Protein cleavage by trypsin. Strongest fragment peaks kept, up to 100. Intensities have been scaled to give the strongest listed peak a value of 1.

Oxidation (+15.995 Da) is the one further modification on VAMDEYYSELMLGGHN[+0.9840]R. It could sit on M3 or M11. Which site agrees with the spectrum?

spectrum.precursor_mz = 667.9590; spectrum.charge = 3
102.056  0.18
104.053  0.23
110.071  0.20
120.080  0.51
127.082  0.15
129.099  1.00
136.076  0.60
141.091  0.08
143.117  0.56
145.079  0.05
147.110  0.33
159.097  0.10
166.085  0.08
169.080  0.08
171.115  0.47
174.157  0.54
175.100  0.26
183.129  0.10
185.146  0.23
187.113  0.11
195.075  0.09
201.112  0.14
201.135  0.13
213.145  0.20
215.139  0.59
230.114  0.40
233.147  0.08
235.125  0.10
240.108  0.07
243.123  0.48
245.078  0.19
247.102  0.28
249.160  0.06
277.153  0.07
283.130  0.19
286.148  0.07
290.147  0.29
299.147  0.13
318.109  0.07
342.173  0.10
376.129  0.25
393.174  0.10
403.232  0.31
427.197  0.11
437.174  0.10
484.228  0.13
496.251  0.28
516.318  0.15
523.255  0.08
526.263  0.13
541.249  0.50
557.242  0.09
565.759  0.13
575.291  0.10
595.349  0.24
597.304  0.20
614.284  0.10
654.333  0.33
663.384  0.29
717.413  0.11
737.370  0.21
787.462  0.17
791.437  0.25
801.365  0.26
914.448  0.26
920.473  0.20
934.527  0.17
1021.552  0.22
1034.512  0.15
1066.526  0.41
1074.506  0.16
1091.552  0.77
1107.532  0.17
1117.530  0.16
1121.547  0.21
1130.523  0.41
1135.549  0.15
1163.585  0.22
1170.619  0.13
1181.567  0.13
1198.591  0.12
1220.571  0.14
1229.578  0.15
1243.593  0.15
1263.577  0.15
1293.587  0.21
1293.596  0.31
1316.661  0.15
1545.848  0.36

Ion evidence (y7 at 801.365, y8 at 914.448 and y10 at 1130.523) fits M11, not M3. It sits on M11: VAMDEYYSELM[+15.9949]LGGHN[+0.9840]R.

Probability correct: 99%
Peak assignments: 102.06: imm E; 104.05: imm M; 110.07: imm H; 136.08: imm Y; 143.12: a2; 171.12: b2; 290.15: y2; 318.11: internal AMD; 427.20: y3; 484.23: y4; 541.25: y5; 565.76: y10^2; 654.33: y6; 737.37: y7-CH4SO; 801.37: y7; 914.45: y8; 1066.53: y10-CH4SO; 1130.52: y10; 1293.59: y11